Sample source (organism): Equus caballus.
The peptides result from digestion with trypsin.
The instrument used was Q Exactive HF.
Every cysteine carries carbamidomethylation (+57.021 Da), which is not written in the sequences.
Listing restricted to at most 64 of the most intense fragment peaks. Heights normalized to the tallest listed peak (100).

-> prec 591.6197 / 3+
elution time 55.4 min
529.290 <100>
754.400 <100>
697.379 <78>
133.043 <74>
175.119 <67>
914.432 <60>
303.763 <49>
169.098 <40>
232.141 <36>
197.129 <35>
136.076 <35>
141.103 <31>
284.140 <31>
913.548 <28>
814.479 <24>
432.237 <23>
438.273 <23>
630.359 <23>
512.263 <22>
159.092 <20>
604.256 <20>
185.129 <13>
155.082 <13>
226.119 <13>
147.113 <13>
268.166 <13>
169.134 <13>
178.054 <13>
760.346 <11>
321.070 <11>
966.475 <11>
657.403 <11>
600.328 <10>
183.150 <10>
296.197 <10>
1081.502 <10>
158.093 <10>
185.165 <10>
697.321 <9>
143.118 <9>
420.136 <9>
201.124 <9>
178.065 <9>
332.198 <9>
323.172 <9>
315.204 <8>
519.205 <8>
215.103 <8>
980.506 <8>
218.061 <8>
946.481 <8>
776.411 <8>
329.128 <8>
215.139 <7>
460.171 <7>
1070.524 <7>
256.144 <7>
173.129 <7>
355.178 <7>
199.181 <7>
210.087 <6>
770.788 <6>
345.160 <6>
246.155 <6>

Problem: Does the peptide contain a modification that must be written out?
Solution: None to report.

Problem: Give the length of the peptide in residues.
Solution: Peptide length = 16 residues.

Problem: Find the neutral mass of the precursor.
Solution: M = (m/z − 1.00728) × 3 = 1771.837 Da.

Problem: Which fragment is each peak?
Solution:
ion	m/z
y1 +R	175.119
y2 +A	246.155
y3 +W	432.237
y4 +P	529.290
y5 +A	600.328
y6 +P	697.379
y7 +G	754.400
y8 +C	914.432
y10 +GV	1070.524
b2 +LA	185.129
b3 +C	345.160
b5 +CV	604.256
b7 +VG	760.346
y1-17	158.093
y4-17	512.263
int PA-28	141.103
int GP	155.082
int PA	169.098
int CG	218.061
int GPA	226.119
int PW-28	256.144
int PW	284.140
int CC	321.070
int GPAP	323.172
int APW	355.178
int CCV	420.136
int CCVV	519.205
imm C(cam)	133.043
imm W	159.092

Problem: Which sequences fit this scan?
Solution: LACCVVGVCGPAPWAR (firm)

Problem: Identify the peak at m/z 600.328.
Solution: That peak, m/z 600.328, is y5: the last 5 residues (APWAR), charge 1+.

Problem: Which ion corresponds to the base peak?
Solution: Ion y4 is the peak at m/z 529.290: the last 4 residues (PWAR), charge 1+.